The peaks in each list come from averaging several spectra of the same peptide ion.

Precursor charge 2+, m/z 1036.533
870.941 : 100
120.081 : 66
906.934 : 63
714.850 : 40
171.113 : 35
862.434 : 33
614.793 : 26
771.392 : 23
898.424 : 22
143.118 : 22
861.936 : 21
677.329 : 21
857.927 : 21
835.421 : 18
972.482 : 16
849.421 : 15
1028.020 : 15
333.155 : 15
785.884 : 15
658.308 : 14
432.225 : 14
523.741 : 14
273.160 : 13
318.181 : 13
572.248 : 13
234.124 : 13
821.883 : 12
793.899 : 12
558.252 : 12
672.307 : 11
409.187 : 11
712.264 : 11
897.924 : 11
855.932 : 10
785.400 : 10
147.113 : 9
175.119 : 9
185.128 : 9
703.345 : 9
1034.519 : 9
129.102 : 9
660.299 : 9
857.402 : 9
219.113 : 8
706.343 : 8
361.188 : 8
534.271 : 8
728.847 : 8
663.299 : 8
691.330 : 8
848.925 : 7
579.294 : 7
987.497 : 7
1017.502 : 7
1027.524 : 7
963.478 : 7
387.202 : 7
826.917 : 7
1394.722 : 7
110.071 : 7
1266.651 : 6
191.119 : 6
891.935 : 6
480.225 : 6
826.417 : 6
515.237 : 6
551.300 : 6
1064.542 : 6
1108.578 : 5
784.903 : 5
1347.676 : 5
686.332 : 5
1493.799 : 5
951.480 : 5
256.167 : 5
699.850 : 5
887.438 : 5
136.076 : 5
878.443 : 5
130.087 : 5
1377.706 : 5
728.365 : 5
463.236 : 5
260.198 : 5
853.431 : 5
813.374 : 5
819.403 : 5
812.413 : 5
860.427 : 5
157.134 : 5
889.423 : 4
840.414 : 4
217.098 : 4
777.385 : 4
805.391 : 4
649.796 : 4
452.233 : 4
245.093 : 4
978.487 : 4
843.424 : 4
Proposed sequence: VAFNFVQQGNLSLLQDIK, carrying a potassium ion in place of a proton (+37.956 Da) at an undetermined site
Confidence: good
Interpreted peaks:
147.113	y1 +K
260.198	y2 +I
1266.651	y11
1394.722	y12 +Q
951.480	y16^2
171.113	b2 +VA
318.181	b3 +F
432.225	b4 +N
579.294	b5 +F
129.102	y1-H2O
130.087	y1-NH3
1064.542	y9-NH3
812.413	y14-NH3^2
978.487	y17-NH3^2
143.118	a2
551.300	a5
1027.524	p-H2O^2
1028.020	p-NH3^2
333.155	internal AFN
361.188	internal NFV
409.187	internal FNF
480.225	internal AFNF
120.081	imm(F)

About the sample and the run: The sample is from Escherichia coli. Precursors were fragmented using HCD.